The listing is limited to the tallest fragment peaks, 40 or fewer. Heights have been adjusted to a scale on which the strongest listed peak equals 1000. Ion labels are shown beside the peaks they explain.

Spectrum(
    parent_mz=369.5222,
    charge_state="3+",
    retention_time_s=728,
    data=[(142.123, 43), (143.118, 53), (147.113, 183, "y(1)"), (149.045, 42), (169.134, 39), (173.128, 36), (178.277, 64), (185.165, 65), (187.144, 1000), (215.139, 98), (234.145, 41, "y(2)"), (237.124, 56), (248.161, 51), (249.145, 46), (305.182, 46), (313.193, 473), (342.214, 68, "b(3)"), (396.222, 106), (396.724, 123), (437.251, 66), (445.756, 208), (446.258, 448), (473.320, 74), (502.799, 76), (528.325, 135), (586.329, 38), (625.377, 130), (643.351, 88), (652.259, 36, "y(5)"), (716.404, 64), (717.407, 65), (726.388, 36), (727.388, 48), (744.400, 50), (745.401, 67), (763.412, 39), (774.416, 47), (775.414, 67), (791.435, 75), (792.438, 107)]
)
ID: KNVIC[Carbamidomethyl]EESK 0.90
Calculated monoisotopic mass: 1105.5438 Da
Bonds covered: 4 of 8
Protein: Terminal uridylyltransferase 4 (TUT4, Q5TAX3)
Species: Homo sapiens
Stretches of unproven order: K1-V3, C5-E7

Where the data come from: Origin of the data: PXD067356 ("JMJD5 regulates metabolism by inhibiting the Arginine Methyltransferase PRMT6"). The study's record names Homo sapiens and Mus musculus. The sample: genotype: JMJD5 catalytically dead mutant. The peptides result from digestion with trypsin. Spectra were recorded on Orbitrap Fusion Lumos using HCD fragmentation.